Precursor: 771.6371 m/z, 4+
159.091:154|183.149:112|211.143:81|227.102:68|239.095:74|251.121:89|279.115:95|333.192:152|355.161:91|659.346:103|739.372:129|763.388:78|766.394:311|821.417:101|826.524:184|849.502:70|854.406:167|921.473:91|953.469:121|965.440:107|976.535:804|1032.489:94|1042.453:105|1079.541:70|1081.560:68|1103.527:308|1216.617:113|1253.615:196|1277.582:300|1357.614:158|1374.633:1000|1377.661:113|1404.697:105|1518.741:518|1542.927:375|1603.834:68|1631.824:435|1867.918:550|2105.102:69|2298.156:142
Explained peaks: 159.091 -> immonium W, 355.161 -> PEQ internal, 739.372 -> y7, 821.417 -> y15++, 854.406 -> y8, 953.469 -> y9, 1032.489 -> b8, 1081.560 -> y10, 1103.527 -> b9, 1216.617 -> b10, 1253.615 -> y12, 1867.918 -> y17
Putative peptide: FLVHDSFWALPEQFLGN(deam)KVDSYGGSLR 85%
Modifications: deamidation on N17; Monoisotopic mass: 3082.5189 Da; Share of listed intensity explained: 26%; Bonds covered: 9 of 26; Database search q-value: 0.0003; Source protein: Basement membrane-specific heparan sulfate proteoglycan core protein (HSPG2, P98160); Residues: 589-615; Neutral mass: 3082.519 Da; Order taken from the database: F1-W8, P11-E12, Q13-L15, G16-N17, S21-R27

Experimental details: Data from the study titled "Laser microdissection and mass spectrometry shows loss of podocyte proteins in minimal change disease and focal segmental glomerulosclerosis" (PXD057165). Taxon: Homo sapiens. The sample: material: kidney glomeruli (laser-microdissected, FFPE biopsy); clinical group: membranous nephropathy. Digestion of the proteins employed trypsin. The experiment used Q Exactive as its mass spectrometer.